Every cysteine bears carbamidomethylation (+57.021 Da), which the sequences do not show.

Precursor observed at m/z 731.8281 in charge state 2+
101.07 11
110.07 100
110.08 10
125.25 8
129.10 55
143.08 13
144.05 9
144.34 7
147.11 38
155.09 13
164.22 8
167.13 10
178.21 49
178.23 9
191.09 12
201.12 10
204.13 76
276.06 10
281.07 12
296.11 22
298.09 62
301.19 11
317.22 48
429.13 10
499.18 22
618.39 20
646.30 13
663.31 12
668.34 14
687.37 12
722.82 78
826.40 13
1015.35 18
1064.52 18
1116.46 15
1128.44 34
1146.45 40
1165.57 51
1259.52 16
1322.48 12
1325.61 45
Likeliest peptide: HCTDTDDTSLLGK, 0.99
Calculated monoisotopic mass: 1461.6406 Da
Measured neutral mass: 1461.642 Da
Termini: one end was not made by the enzyme
Stretches of unproven order: D4-D7, T8-L10
Matched peaks:
110.07 immonium H
129.10 y1-H2O+
147.11 y1+
201.12 internal SL
204.13 y2+
298.09 b2+
301.19 y6-NH3++
317.22 y3+
618.39 y6+
663.31 y12++
722.82 parent-H2O++
1015.35 b9-H2O+
1064.52 y10+
1128.44 b10-H2O+
1146.45 b10+
1165.57 y11+
1259.52 b11+
1325.61 y12+

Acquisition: The sample: run type: standard; material: synthetic tryptic peptide pool. Measured on Orbitrap Fusion ETD (HCD). The sample consists of synthetic peptides.